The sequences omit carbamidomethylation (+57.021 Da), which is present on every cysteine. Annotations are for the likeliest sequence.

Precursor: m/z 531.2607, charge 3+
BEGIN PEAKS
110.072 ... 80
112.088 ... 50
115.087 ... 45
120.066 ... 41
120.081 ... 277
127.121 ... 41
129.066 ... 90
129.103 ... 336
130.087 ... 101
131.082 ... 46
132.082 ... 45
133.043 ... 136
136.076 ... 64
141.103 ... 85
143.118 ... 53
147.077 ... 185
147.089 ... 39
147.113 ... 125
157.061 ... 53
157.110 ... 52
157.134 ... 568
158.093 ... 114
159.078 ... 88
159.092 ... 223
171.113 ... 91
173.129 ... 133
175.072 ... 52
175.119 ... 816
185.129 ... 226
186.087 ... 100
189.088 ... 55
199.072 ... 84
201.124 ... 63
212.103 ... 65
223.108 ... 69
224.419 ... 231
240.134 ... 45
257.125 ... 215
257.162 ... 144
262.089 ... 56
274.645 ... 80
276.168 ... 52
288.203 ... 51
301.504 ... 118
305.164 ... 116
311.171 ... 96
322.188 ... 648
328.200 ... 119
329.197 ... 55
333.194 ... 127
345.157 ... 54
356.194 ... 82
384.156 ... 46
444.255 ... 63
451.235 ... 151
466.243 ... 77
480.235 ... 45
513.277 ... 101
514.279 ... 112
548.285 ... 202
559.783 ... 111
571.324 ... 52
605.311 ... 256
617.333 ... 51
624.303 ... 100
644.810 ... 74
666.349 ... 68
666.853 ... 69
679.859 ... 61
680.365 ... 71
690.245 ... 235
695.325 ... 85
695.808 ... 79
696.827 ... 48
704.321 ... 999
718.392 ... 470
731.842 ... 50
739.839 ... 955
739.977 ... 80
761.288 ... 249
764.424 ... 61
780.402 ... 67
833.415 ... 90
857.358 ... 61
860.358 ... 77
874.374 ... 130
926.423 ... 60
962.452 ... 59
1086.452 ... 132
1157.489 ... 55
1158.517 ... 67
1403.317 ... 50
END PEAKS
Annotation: y1 = 175.119, y2 = 322.188, y3 = 451.235, y4 = 548.285, y4^2+ = 274.645, y5 = 605.311, y6 = 718.392, y7 = 833.415, y8 = 962.452, y9^2+ = 559.783, y10^2+ = 624.303, y11^2+ = 704.321, y12^2+ = 739.839, b2 = 185.129, b3 = 345.157, b7 = 874.374, y1-H2O = 157.110, y1-NH3 = 158.093, y2-NH3 = 305.164, y11-H2O^2+ = 695.325, y11-NH3^2+ = 695.808, b7-NH3 = 857.358, a2 = 157.134, int(LG-CO) = 143.118, int(LG) = 171.113, imm. R-NH3 = 112.088, imm. F = 120.081, imm. C(cam) = 133.043
Best hit: LACEREDLGPEFR
Posterior probability: 0.90
Intensity explained: 55%
Cleavages seen: 12 of 12
Protein match: UTP--glucose-1-phosphate uridylyltransferase (galU, A0ABY6I6N6)
Position in protein: 285-297
Residues whose order the peaks leave open: none

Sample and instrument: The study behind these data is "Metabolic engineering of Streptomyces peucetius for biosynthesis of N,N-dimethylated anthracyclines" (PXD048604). The sample analysed here came from Streptomyces peucetius subsp. caesius. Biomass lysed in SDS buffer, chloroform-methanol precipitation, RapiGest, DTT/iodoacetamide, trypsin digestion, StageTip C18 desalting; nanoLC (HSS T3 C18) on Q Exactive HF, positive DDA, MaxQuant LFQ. Proteins were subjected to digestion with trypsin. Acquisition: HCD on Q Exactive HF.